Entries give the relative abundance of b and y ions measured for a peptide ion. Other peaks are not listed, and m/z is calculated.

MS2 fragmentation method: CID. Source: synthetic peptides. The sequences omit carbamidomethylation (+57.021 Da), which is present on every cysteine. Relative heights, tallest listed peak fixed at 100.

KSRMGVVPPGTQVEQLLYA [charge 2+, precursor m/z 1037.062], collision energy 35
366.202/1 [y3]
372.235/1 [b3]
479.286/1 [y4]
503.276/2 [b4]
505.284/1 [b10^2]
560.297/1 [b5]
607.345/2 [y5]
659.366/6 [b6]
669.372/1 [b13^2]
733.893/3 [b14^2]
736.388/2 [y6]
758.434/54 [b7]
797.922/4 [b15^2]
835.456/7 [y7]
854.464/20 [b16^2]
855.487/10 [b8]
911.006/71 [b17^2]
929.498/21 [y17^2]
952.540/3 [b9]
963.515/4 [y8]
992.538/100 [b18^2]
1009.561/9 [b10]
1064.562/2 [y9]
1110.609/3 [b11]
1121.584/1 [y10]
1218.636/3 [y11]
1238.667/3 [b12]
1315.689/55 [y12]
1337.736/2 [b13]
1414.758/2 [y13]
1466.778/4 [b14]
1570.848/1 [y15]
1594.837/2 [b15]
1701.888/1 [y16]
1707.921/1 [b16]
1821.005/1 [b17]
1857.989/1 [y17]
1945.021/1 [y18]

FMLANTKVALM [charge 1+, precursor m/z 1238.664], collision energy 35
392.200/1 [b3]
433.248/1 [y4]
463.237/1 [b4]
561.343/3 [y5]
577.280/2 [b5]
662.391/4 [y6]
678.328/7 [b6]
776.433/3 [y7]
806.423/10 [b7]
847.471/2 [y8]
905.491/53 [b8]
960.555/4 [y9]
976.528/49 [b9]
1089.613/100 [b10]
1091.595/2 [y10]

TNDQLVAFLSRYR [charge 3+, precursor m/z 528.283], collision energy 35
169.595/1 [y2^2]
175.119/1 [y1]
216.098/32 [b2]
247.645/1 [y3^2]
331.125/20 [b3]
338.182/1 [y2]
459.183/6 [b4]
494.283/1 [y3]
562.832/100 [y9^2]
572.267/5 [b5]
581.315/1 [y4]
623.333/1 [b11^2]
626.862/100 [y10^2]
671.336/2 [b6]
684.375/3 [y11^2]
694.399/1 [y5]
704.865/1 [b12^2]
741.397/46 [y12^2]
742.373/49 [b7]
841.468/1 [y6]
889.441/1 [b8]
912.505/1 [y7]
1002.525/1 [b9]
1011.573/1 [y8]
1089.557/1 [b10]
1245.659/1 [b11]

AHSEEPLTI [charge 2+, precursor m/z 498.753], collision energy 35
209.103/1 [b2]
213.093/1 [b4^2]
233.150/27 [y2]
296.135/1 [b3]
326.140/1 [b6^2]
346.234/1 [y3]
382.682/1 [b7^2]
425.178/3 [b4]
433.206/100 [b8^2]
443.286/20 [y4]
463.235/1 [y8^2]
554.221/22 [b5]
572.329/1 [y5]
651.273/1 [b6]
701.372/1 [y6]
764.357/46 [b7]
788.404/1 [y7]
865.405/29 [b8]

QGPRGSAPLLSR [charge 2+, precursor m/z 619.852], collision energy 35
175.119/8 [y1]
186.087/1 [b2]
262.151/14 [y2]
283.140/3 [b3]
292.151/3 [b6^2]
327.670/4 [b7^2]
328.708/6 [y6^2]
372.224/5 [y7^2]
375.235/15 [y3]
376.196/19 [b8^2]
432.738/18 [b9^2]
439.241/14 [b4]
488.319/16 [y4]
489.280/22 [b10^2]
496.263/5 [b5]
527.312/46 [y10^2]
532.796/19 [b11^2]
555.823/27 [y11^2]
583.295/20 [b6]
585.372/87 [y5]
654.332/43 [b7]
656.409/41 [y6]
743.441/28 [y7]
751.385/7 [b8]
800.462/100 [y8]
864.469/62 [b9]
956.564/3 [y9]
977.553/62 [b10]
1053.616/2 [y10]
1064.585/55 [b11]
1110.638/8 [y11]

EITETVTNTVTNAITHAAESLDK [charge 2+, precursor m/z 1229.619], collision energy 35
375.224/2 [y3]
462.256/21 [y4]
473.224/1 [b4]
574.272/4 [b5]
578.304/1 [y11^2]
591.298/11 [y5]
635.325/1 [y12^2]
662.336/22 [y6]
673.340/4 [b6]
685.849/1 [y13^2]
733.373/29 [y7]
735.383/1 [y14^2]
774.388/3 [b7]
785.907/1 [y15^2]
842.929/4 [y16^2]
863.436/1 [b16^2]
870.432/37 [y8]
888.431/3 [b8]
893.453/16 [y17^2]
898.955/2 [b17^2]
934.473/4 [b18^2]
942.987/7 [y18^2]
971.479/97 [y9]
989.479/9 [b9]
993.511/25 [y19^2]
998.995/2 [b19^2]
1042.511/3 [b20^2]
1058.032/13 [y20^2]
1084.563/38 [y10]
1088.547/3 [b10]
1099.053/1 [b21^2]
1108.556/36 [y21^2]
1155.600/40 [y11]
1156.566/23 [b22^2]
1165.098/4 [y22^2]
1189.595/7 [b11]
1269.643/33 [y12]
1303.638/1 [b12]
1370.691/100 [y13]
1374.675/12 [b13]
1469.759/47 [y14]
1487.759/3 [b14]
1570.807/40 [y15]
1588.807/2 [b15]
1684.850/37 [y16]
1725.865/14 [b16]
1785.898/61 [y17]
1796.902/17 [b17]
1867.940/20 [b18]
1884.966/11 [y18]
1986.014/5 [y19]
1996.982/26 [b19]